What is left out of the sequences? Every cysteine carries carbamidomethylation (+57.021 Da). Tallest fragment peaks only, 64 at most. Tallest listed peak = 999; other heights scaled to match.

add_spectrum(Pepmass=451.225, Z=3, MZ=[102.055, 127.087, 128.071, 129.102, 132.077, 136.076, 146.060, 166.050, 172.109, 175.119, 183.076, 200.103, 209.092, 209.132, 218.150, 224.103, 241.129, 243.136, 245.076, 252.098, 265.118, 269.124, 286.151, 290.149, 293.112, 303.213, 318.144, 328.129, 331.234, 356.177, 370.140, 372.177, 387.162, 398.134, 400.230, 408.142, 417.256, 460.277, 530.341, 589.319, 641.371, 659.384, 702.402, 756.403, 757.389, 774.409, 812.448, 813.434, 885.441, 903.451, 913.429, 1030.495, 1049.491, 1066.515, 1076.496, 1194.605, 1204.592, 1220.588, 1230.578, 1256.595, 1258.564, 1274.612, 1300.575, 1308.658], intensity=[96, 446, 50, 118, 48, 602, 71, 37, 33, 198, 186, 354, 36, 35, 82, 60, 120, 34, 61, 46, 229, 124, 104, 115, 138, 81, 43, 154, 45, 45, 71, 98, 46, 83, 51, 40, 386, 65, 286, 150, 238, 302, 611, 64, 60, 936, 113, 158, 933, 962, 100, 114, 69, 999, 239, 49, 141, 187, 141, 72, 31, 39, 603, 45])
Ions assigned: y1+ +R = 175.12 | y2+ +K = 303.21 | y3+ +N = 417.26 | y3++ = 209.13 | y4+ +I = 530.34 | y5+ +E = 659.38 | y6+ +D = 774.41 | y7+ +E = 903.45 | y8+ +Y = 1066.52 | y8+++ = 356.18 | b2+ +NK(+43.01) = 286.15 | y3-NH3+ = 400.23 | y5-H2O+ = 641.37 | y6-H2O+ = 756.40 | y6-NH3+ = 757.39 | y7-H2O+ = 885.44 | y8-NH3+ = 1049.49 | y9-NH3+ = 1220.59 | b2-NH3+ = 269.12 | int EI = 243.14 | int ED = 245.08 | int YE-CO = 265.12 | int YE = 293.11 | int YED = 408.14 | imm E = 102.06 | imm Y = 136.08
Peptide matches:
  NK(+43.01)YEDEINKR, 85%
  another sequence or form, 15%
Modified residues: carbamylation on K2 | Formula: C56H90N18O21 | Monoisotopic mass: 1350.6528 Da | Intensity explained: 59% | Bond coverage: 8 of 9 | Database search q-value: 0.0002 | Precursor neutral mass: 1350.653 Da | Residues the ladder does not order: N1-K2

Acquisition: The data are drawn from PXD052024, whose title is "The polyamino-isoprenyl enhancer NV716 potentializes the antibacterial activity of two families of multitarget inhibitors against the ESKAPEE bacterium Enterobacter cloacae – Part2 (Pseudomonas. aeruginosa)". This one is from Pseudomonas aeruginosa BWHPSA046. Target proteins of the cyclophostin/cyclipostin analog inhibitor probe CyC32yne were captured from a total lysate of Pseudomonas aeruginosa PAO1 by click-chemistry activity-based protein profiling. Probe-treated lysate was compared with a DMSO control lysate by label-free proteomics. For digestion, trypsin was used. Spectra were acquired on Q Exactive Plus. These are deconvoluted peaks, so an ion of higher charge, the precursor included, can appear at its 1+ m/z.